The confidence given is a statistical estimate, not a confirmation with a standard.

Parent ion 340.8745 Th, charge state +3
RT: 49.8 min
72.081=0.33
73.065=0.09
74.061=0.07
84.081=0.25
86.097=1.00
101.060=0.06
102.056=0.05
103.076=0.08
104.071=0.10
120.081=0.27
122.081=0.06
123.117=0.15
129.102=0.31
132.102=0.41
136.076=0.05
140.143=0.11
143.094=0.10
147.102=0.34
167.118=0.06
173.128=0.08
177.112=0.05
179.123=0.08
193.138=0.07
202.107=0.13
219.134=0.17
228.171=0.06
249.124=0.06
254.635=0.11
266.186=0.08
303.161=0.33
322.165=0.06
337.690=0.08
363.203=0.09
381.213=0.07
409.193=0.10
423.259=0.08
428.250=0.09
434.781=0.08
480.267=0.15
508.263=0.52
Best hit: KEGIVFKSL 60% or KEIGAVKYL 15%
More than one peptide fits the precursor and some of the fragments.
Ions assigned, taking the likeliest candidate: 86.097 = immonium L/I, 132.102 = y1+, 72.081 = immonium V, 120.081 = immonium F, 84.081 = immonium K-NH3, 219.134 = y2+, 363.203 = FKS internal, 428.250 = b4+, 102.056 = immonium E

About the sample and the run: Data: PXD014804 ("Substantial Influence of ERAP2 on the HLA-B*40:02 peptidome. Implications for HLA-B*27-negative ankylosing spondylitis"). The sample analysed here came from Homo sapiens. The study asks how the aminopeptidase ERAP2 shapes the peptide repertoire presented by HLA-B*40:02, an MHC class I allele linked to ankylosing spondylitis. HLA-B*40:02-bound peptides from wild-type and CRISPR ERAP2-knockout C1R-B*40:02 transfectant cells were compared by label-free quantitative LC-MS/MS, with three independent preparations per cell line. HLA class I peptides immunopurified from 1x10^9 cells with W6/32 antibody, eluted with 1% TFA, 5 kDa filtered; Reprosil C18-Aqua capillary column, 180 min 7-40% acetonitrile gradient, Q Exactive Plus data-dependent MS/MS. The sample: strain: HMy2.C1R transfected with HLA-B*40:02; material: B lymphoblastoid cells; extract: HLA class I-bound peptides (W6/32 immunoaffinity, acid elution). Digestion: none; peptides measured without protease treatment. Fragmentation was carried out by HCD.